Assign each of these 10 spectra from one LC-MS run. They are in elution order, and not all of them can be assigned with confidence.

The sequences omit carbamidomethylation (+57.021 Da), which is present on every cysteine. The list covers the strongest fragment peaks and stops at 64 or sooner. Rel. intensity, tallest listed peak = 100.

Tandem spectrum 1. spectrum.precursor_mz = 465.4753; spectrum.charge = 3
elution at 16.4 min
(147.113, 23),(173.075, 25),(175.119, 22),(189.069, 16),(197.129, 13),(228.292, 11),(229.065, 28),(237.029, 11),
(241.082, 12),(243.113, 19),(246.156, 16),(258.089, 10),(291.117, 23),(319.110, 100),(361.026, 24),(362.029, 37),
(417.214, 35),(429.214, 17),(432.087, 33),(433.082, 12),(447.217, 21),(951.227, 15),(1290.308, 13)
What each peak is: no ion series assigned
Best match: not identified

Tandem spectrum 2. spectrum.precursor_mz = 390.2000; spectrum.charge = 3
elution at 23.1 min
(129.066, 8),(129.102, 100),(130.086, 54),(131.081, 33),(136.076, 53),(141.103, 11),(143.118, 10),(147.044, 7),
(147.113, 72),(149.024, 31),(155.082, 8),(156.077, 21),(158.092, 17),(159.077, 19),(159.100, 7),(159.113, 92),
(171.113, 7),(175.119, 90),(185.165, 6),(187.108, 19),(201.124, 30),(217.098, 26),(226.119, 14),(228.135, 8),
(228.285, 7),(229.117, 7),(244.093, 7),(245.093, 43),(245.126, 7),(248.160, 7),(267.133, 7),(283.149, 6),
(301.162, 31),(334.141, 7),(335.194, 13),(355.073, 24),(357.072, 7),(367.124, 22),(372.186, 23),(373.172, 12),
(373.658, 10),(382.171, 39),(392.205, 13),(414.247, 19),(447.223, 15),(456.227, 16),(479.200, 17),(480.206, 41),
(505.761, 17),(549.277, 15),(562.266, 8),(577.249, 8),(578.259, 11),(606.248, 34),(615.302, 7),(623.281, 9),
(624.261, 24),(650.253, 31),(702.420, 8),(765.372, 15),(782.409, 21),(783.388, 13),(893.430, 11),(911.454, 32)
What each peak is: no ion series assigned
Best match: unassigned

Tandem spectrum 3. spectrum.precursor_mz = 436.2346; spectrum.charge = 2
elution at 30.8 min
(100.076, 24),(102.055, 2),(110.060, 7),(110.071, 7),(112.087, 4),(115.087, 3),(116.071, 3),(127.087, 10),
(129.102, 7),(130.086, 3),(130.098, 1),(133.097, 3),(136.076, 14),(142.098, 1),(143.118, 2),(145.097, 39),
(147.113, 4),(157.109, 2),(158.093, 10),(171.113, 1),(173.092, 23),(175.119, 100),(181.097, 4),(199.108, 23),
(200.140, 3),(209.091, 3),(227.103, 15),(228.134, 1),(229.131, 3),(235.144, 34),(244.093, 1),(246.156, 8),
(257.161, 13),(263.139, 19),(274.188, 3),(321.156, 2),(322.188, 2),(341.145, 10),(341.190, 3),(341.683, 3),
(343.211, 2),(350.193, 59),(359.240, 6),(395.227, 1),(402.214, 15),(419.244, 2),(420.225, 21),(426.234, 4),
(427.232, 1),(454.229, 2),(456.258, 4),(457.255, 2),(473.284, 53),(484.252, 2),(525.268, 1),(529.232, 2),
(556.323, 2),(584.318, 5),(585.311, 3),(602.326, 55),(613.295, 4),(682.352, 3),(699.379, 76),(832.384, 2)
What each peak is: 175.119 = y1 +R | 246.156 = y2 +A | 359.240 = y3 +I | 473.284 = y4 +N | 602.326 = y5 +E | 699.379 = y6 +P | 350.193 = y6++ | 173.092 = b2 +AT | 157.109 = y1-H2O | 158.093 = y1-NH3 | 229.131 = y2-NH3 | 456.258 = y4-NH3 | 584.318 = y5-H2O | 682.352 = y6-NH3 | 341.190 = y6-H2O++ | 341.683 = y6-NH3++ | 145.097 = a2 | 427.232 = precursor-H2O++ | 171.113 = internal TP-CO | 181.097 = internal TP-H2O | 199.108 = internal TP | 200.140 = internal NI-CO | 209.091 = internal PE-H2O | 227.103 = internal PE | 228.134 = internal NI | 244.093 = internal EN | 341.145 = internal PEN | 454.229 = internal PENI | 525.268 = internal PENIA | 102.055 = immonium E | 112.087 = immonium R-NH3
Best match: ATPENIAR (98%)

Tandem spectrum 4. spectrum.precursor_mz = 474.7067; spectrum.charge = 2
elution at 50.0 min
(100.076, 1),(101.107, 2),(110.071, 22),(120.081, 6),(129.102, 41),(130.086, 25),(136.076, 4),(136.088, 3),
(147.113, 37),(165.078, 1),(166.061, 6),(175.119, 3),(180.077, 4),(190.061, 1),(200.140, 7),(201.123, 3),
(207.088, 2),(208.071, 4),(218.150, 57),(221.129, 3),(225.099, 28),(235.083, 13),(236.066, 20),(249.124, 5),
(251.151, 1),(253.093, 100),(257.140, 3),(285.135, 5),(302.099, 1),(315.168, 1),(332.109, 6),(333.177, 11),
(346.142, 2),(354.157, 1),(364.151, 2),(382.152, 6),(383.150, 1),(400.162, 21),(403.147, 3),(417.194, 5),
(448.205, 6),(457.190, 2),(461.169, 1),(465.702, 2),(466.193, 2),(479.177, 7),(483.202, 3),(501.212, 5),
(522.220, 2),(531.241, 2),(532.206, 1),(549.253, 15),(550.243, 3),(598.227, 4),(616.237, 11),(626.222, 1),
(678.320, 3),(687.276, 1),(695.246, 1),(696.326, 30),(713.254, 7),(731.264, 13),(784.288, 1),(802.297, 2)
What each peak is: no ion series assigned
Best match: no confident match

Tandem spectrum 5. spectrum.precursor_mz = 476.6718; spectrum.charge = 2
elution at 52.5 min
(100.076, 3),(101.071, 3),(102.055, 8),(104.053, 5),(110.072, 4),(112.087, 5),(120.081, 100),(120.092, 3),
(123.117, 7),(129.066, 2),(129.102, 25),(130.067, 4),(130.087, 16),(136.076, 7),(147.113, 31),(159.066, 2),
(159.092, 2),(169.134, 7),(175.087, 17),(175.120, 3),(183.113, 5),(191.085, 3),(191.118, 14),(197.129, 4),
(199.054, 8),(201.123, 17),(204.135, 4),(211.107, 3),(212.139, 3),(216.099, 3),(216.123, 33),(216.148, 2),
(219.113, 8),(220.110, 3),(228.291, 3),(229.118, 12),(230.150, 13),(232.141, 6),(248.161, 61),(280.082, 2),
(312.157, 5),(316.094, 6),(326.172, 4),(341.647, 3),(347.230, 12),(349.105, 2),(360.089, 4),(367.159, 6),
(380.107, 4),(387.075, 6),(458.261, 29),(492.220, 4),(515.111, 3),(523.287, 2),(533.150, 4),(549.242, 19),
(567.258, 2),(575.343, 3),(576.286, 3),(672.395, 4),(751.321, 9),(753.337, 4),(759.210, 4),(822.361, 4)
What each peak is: no ion series assigned
Best match: unassigned

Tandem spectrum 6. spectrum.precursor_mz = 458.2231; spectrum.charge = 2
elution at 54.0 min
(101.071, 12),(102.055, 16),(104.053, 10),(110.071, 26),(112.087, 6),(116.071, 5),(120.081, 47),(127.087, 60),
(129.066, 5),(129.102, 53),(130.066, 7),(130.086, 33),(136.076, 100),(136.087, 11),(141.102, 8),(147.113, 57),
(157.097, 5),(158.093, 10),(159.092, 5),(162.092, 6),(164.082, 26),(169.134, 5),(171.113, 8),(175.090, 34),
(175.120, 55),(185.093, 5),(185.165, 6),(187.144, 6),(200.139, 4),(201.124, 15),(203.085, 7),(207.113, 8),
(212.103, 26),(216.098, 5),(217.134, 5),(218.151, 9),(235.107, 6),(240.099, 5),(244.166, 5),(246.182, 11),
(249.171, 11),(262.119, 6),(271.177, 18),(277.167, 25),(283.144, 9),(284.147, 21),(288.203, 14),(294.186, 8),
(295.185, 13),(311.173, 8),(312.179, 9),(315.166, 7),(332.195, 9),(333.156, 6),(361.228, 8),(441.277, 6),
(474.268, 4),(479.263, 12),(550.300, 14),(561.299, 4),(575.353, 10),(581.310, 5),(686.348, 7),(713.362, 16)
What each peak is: 147.113 = y1 +K | 218.151 = y2 +A | 332.195 = y3 +N | 479.263 = y4 +F | 550.300 = y5 +A | 713.362 = y6 +Y | 203.085 = b2 +AM | 129.102 = y1-H2O | 130.086 = y1-NH3 | 200.139 = y2-H2O | 201.124 = y2-NH3 | 315.166 = y3-NH3 | 175.090 = a2 | 333.156 = internal AFN | 104.053 = immonium M | 120.081 = immonium F | 136.076 = immonium Y
Best match: AMYAFNAK (95%)

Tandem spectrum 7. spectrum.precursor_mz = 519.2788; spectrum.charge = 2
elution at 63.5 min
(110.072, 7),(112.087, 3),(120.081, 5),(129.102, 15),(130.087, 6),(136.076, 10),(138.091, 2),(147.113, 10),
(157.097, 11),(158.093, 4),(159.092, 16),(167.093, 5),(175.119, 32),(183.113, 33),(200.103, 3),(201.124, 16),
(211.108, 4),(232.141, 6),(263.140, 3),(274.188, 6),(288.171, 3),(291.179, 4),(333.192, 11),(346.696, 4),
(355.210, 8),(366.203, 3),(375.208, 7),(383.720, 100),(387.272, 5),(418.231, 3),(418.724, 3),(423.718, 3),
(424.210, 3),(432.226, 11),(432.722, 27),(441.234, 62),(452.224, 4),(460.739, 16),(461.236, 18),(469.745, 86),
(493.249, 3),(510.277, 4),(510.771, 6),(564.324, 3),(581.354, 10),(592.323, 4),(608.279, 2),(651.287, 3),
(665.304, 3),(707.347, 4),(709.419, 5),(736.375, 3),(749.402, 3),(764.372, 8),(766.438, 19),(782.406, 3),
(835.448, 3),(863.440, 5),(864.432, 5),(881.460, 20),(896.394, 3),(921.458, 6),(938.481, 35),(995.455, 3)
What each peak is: no ion series assigned
Best match: unknown

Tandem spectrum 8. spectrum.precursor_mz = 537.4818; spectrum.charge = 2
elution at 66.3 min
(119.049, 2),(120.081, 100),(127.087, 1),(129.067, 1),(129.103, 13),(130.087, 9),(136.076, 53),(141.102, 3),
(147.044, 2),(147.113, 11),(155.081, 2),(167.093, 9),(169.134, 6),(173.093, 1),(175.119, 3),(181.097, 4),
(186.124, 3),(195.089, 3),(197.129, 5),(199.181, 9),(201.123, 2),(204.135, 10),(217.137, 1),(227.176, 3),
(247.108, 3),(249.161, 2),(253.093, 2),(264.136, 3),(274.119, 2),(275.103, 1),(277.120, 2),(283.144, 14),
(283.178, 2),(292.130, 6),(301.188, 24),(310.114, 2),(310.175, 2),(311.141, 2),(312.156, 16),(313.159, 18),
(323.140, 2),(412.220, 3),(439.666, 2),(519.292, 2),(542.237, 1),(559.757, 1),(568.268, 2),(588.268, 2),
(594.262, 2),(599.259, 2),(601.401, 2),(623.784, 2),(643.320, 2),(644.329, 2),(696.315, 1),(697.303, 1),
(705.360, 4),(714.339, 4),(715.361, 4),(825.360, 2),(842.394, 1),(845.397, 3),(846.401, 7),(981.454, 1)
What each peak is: no ion series assigned
Best match: no peptide assigned

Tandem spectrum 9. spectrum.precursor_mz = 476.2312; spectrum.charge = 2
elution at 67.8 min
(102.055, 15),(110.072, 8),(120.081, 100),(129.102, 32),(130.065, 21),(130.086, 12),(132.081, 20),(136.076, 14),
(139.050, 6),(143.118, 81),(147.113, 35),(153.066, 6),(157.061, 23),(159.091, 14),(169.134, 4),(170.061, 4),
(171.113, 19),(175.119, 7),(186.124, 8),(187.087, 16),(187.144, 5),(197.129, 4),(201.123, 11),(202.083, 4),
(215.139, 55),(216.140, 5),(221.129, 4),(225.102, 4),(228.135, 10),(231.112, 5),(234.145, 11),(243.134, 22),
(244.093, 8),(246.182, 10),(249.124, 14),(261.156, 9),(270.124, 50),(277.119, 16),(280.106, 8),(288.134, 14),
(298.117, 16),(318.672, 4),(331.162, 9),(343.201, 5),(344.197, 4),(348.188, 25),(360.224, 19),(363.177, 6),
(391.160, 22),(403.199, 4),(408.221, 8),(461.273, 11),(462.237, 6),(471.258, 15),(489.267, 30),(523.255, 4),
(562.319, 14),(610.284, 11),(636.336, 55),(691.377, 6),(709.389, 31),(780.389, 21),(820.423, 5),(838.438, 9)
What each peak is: 147.113 = y1 +K | 246.182 = y2 +V | 360.224 = y3 +N | 489.267 = y4 +E | 636.336 = y5 +F | 318.672 = y5++ | 129.102 = y1-H2O | 130.086 = y1-NH3 | 343.201 = y3-NH3 | 471.258 = y4-H2O | 403.199 = y6-NH3++ | 298.117 = b2-H2O | 102.055 = a1 | 288.134 = a2 | 391.160 = internal FEN | 120.081 = immonium F | 159.091 = immonium W
Best match: EWFENVK (95%)
Probably mixed in: LEFTINSK (2+, m/z 476.26): 234.145 = y2 | 243.134 = b2 | 348.188 = y3 | 461.273 = y4 | 562.319 = y5 | 709.389 = y6 | 838.438 = y7

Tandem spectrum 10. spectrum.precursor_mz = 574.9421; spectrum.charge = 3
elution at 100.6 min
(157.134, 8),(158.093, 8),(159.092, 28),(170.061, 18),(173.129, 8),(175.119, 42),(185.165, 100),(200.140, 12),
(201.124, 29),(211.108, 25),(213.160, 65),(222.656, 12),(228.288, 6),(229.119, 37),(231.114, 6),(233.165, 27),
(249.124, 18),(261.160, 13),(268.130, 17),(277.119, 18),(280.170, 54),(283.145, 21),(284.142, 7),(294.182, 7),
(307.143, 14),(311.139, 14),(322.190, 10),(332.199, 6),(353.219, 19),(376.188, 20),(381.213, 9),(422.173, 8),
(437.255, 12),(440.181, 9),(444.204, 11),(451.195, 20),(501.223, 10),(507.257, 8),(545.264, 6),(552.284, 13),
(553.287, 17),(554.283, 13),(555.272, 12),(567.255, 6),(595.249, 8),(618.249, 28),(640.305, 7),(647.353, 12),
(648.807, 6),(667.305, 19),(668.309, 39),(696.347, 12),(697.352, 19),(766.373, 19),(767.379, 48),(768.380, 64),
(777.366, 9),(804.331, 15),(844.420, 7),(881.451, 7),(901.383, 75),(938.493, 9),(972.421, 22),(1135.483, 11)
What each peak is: no ion series assigned
Best match: unknown

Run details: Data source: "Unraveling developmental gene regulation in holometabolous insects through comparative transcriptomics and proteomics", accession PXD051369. Sample origin: Bombyx mori. The sample: material: whole animal; time: egg, freshly laid (white); stage: egg. Digested with trypsin. Fragmentation was carried out by HCD, with Orbitrap Exploris 480 as the instrument.